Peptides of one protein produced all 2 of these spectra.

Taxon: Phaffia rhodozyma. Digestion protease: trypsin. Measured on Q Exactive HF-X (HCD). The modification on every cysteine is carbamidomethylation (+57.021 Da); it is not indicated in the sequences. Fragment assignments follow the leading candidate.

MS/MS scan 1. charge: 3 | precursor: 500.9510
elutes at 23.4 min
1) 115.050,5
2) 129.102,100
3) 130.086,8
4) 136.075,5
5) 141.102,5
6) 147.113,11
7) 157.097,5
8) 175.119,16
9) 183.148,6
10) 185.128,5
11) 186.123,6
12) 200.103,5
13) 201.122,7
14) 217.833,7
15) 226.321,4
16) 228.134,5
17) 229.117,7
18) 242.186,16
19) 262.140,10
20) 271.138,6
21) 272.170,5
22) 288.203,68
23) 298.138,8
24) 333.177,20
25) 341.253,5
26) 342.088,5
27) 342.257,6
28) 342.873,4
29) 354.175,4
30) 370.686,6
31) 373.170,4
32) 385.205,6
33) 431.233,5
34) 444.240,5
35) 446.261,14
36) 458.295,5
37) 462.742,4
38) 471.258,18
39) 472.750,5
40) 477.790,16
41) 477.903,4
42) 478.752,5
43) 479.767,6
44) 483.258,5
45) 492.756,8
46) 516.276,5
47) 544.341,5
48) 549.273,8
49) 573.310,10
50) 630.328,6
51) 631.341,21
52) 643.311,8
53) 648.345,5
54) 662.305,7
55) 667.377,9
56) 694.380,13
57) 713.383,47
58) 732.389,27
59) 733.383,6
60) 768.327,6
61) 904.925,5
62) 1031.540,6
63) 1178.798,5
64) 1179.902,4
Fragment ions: 129.102 -> y1-H2O, 130.086 -> y1-NH3, 147.113 -> y1, 242.186 -> b2, 262.140 -> y2, 333.177 -> y3, 341.253 -> b3, 446.261 -> y4, 516.276 -> y9^2, 630.328 -> y11^2, 631.341 -> y6, 694.380 -> y12^2, 732.389 -> y7, 1031.540 -> y9
Suggested sequence: IKVEGK[GG]TGQLADK
ID confidence: high, 99%

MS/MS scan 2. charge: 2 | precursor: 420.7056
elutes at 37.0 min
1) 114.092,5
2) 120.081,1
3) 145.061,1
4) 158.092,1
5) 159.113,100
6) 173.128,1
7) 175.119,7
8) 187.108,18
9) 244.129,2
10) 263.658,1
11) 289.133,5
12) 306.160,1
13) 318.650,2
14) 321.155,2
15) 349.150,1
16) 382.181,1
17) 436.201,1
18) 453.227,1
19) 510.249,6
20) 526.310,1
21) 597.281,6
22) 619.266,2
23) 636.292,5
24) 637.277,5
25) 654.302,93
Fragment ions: 120.081 -> immonium F, 145.061 -> internal GS, 158.092 -> y1-NH3, 159.113 -> a2, 175.119 -> y1, 187.108 -> b2, 244.129 -> b3, 289.133 -> y2-NH3, 306.160 -> y2, 318.650 -> y6-H2O^2, 349.150 -> internal GSGF, 436.201 -> y3-NH3, 453.227 -> y3, 510.249 -> y4, 597.281 -> y5, 636.292 -> y6-H2O, 637.277 -> y6-NH3, 654.302 -> y6
Suggested sequence: SVGSGFMR
ID confidence: high, 99%

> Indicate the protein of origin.
Large ribosomal subunit protein eL22 (A0A0F7SG15).

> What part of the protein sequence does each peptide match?
IKVEGKTGQLADK (42-54), SVGSGFMR (88-95).

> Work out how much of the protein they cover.
The coverage comes to 21 of 122 residues, or 17%.